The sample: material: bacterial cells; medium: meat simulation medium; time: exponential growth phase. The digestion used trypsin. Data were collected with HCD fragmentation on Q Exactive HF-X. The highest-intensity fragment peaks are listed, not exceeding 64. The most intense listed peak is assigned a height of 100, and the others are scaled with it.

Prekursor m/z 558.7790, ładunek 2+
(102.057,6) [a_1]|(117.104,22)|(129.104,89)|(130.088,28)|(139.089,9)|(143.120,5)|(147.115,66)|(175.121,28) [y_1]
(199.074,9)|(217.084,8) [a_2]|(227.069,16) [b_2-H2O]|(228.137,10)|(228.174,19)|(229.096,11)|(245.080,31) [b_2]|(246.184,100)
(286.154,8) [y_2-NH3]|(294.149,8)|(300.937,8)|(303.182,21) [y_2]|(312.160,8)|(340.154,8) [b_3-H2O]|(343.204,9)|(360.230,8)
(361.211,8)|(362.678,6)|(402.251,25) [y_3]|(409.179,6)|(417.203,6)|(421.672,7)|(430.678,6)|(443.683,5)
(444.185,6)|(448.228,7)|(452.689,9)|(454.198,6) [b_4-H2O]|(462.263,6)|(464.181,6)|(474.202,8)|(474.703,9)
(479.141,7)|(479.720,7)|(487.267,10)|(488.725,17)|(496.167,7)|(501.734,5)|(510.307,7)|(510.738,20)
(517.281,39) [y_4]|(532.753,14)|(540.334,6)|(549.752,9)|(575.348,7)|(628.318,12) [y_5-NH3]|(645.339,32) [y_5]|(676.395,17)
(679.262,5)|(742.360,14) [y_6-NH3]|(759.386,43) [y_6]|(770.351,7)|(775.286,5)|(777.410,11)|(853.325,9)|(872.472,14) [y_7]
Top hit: EDLNQDVQR (0.90)
PTMs: none
Molecular formula: C44H73N15O19
Calculated monoisotopic mass: 1115.5207 Da
Intensity explained: 31%
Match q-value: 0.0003
Observed mass: 1115.543 Da